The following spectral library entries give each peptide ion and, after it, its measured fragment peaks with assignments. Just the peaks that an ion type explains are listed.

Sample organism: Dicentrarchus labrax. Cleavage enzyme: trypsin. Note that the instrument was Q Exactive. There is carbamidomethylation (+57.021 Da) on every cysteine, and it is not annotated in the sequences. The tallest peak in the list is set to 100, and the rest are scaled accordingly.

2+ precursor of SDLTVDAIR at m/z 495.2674
	72.082 / 8 <imm. V>
	74.061 / 2 <imm. T>
	86.097 / 100 <imm. L/I>
	157.134 / 3 <internal AI-CO>
	158.092 / 2 <y1-NH3>
	173.129 / 7 <internal TV-CO>
	175.071 / 15 <a2>
	175.119 / 14 <y1>
	183.113 / 3 <internal TV-H2O>
	185.129 / 2 <internal AI>
	187.144 / 7 <internal LT-CO>
	197.129 / 4 <internal LT-H2O>
	201.123 / 7 <internal TV>
	203.066 / 23 <b2>
	215.139 / 7 <internal LT>
	229.118 / 2 <internal DL>
	271.176 / 3 <y2-NH3>
	286.140 / 2 <internal VDA>
	288.155 / 2 <a3>
	288.203 / 3 <y2>
	298.140 / 3 <b3-H2O>
	312.155 / 3 <internal DLT-H2O>
	316.150 / 9 <b3>
	330.167 / 2 <internal DLT>
	342.214 / 1 <y3-NH3>
	359.240 / 25 <y3>
	385.232 / 2 <y7-H2O++>
	387.188 / 2 <internal TVDA>
	399.188 / 9 <b4-H2O>
	417.198 / 5 <b4>
	442.745 / 2 <y8-H2O++>
	457.241 / 2 <y4-NH3>
	474.267 / 31 <y4>
	486.263 / 1 <prec-H2O++>
	573.336 / 39 <y5>
	656.371 / 1 <y6-H2O>
	674.383 / 40 <y6>
	769.456 / 1 <y7-H2O>
	787.468 / 7 <y7>
Certainty: 0.99